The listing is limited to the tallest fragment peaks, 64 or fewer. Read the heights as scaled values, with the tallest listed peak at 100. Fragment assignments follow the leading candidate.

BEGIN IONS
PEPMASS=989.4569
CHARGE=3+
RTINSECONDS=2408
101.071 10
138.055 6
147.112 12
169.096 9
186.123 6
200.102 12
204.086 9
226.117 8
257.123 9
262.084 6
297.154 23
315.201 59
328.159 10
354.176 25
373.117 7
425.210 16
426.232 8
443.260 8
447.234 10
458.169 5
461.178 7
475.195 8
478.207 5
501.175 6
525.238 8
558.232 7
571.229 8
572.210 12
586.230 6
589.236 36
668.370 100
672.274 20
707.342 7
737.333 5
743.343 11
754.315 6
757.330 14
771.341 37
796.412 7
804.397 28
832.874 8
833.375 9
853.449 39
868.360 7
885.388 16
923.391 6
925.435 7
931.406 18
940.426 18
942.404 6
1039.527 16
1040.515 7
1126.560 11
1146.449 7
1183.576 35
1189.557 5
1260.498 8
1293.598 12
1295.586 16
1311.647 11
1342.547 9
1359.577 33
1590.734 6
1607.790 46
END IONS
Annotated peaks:
101.071	Q immonium
147.112	y1
169.096	int PA
200.102	b2
226.117	int QP
257.123	int QQ
262.084	int M[+15.9949]N
297.154	int PAQ
315.201	y3
328.159	b3
354.176	int QPQ
425.210	int PAQQ
426.232	y4-NH3
443.260	y4
525.238	b6-CH4SO
558.232	int PAQGGM[+15.9949]
571.229	b6-H2O
572.210	b6-NH3
589.236	b6
668.370	y6
757.330	b8
804.397	y15^2
853.449	y8
868.360	b9-NH3
885.388	b9
942.404	b10
1039.527	y9
1126.560	y10
1146.449	b12
1183.576	y11
1189.557	y23^2
1260.498	b13
1311.647	y12
1342.547	b14-NH3
1359.577	b14
1607.790	y15
ID: AQQGGM[+15.9949]PAQGGM[+15.9949]NVPAQQGSWGQPQQPAK
ID confidence: 99%
Mods: oxidation on M6 and oxidation on M12
Molecular formula: C123H192N40O42S2
Monoisotopic mass: 2965.3559 Da
Mass error: -2.4 ppm
Bond coverage: 18 of 28
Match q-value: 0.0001
From protein: Single-stranded DNA-binding protein (ssb, Q9KUW2)
Protein's organism: Vibrio cholerae

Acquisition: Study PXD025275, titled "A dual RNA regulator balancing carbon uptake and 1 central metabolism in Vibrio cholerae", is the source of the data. Sample organism: Vibrio cholerae O1 biovar El Tor str. N16961. Digestion of the proteins employed trypsin. Spectra were acquired by HCD fragmentation; the instrument was Q Exactive Plus.